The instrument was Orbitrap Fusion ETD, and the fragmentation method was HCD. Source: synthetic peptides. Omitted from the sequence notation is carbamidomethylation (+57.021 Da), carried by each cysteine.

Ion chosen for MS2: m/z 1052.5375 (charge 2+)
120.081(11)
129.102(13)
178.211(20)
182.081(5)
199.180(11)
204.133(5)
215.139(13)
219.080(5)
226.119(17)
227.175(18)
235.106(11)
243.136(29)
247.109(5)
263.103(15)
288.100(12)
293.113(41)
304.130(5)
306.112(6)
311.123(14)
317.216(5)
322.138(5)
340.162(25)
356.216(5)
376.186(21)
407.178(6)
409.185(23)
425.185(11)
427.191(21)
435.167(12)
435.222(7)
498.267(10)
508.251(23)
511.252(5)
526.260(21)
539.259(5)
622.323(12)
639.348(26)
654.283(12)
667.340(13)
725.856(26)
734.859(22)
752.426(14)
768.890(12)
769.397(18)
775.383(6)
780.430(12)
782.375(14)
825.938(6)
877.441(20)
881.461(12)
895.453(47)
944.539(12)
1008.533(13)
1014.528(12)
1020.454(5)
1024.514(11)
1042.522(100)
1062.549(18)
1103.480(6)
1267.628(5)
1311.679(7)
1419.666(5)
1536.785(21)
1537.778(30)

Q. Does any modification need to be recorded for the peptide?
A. No, none to report.

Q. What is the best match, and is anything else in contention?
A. FDIYDKLFPQNSVIIEY
Match probability: 99%

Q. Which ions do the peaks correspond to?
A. 182.08 y1, 311.12 y2, 1062.55 y9, 263.10 b2, 376.19 b3, 654.28 b5, 782.38 b6, 895.45 b7, 1042.52 b8, 1267.63 b10, 734.86 b12++, 293.11 y2-H2O, 877.44 b7-H2O, 1024.51 b8-H2O, 725.86 b12-H2O++, 775.38 b13-H2O++, 235.11 a2, 1014.53 a8, 199.18 int II-CO, 215.14 int IE-CO, 226.12 int PQ, 227.18 int II, 243.14 int IE, 340.16 int PQN, 356.22 int IIE, 427.19 int PQNS, 526.26 int PQNSV, 639.35 int PQNSVI, 120.08 imm(F)

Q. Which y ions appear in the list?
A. y1, y2 and y9.

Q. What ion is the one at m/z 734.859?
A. That peak, m/z 734.859, is b12++: the first 12 residues (FDIYDKLFPQNS), charge 2+.

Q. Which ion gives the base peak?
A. It is b8 at m/z 1042.522: the first 8 residues (FDIYDKLF), charge 1+.